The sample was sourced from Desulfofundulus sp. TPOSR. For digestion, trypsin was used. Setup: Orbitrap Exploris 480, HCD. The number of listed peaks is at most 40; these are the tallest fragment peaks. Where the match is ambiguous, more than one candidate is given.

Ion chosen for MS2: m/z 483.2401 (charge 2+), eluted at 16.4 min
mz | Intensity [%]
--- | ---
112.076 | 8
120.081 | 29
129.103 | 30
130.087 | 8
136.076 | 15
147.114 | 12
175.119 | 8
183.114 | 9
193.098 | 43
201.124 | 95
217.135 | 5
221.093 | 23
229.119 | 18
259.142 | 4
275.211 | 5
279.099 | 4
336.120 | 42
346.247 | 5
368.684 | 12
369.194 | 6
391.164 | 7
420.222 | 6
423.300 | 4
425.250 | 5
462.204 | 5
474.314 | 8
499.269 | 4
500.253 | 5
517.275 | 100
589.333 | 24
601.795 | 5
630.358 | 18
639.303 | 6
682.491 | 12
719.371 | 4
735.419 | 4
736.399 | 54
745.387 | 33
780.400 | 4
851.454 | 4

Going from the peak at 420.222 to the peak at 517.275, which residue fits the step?
gap=97.053; residue=proline (P); residue mass=97.053

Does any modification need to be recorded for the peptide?
No, there is none to report.

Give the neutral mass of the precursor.
Mass (neutral) 964.466 Da, computed as (m/z − 1.00728) × 2.

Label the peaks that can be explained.
175.119,y1 +R
420.222,y4 +SSA
517.275,y5 +P
259.142,y5++
630.358,y6 +L
745.387,y7 +D
221.093,b2 +GY
336.120,b3 +D
499.269,y5-H2O
500.253,y5-NH3
193.098,a2
201.124,DL-CO internal
229.119,DL internal
279.099,YD internal
136.076,Imm-Y

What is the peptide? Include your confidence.
GYDLPSSAR, secure, 99%

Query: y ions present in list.
y1, y4, y5, y6 and y7.

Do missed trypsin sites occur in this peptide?
The peptide contains none.

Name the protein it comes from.
TatD DNase family protein (SAMN02745219_02115, A0A1M6HVH7, Desulfofundulus thermosubterraneus), residues 39 to 47.

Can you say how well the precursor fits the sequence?
Theoretical m/z = 483.2380, thus error = +4.4 ppm.